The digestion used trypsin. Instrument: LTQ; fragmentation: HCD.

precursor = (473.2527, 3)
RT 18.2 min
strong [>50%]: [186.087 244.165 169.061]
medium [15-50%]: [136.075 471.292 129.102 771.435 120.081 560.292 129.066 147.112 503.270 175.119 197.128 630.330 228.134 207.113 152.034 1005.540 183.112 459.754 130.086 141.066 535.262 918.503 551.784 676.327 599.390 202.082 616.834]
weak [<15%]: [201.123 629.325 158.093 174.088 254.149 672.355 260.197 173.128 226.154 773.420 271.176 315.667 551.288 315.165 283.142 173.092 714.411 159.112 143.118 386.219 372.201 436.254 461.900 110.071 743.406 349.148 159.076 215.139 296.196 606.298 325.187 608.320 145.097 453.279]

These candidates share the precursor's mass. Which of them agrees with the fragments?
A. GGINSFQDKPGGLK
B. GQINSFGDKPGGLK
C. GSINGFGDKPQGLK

Answer: B (GQINSFGDKPGGLK). How many b and y ions does each candidate match? 7 for A, 15 for B and 3 for C.

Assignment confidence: 0.99
Peak identities:
147.11 y1
260.20 y2
159.11 y3++
471.29 y5
599.39 y6
714.41 y7
771.44 y8
386.22 y8++
918.50 y9
459.75 y9++
1005.54 y10
503.27 y10++
560.29 y11++
616.83 y12++
186.09 b2
129.10 y1-H2O
130.09 y1-NH3
551.29 y11-H2O++
551.78 y11-NH3++
608.32 y12-NH3++
672.36 y13-NH3++
169.06 b2-NH3
158.09 a2
271.18 a3
174.09 int(NS-CO)
202.08 int(NS)
226.15 int(KP)
228.13 int(IN)
315.17 int(INS)
325.19 int(PGGL)
349.15 int(NSF)
120.08 immonium F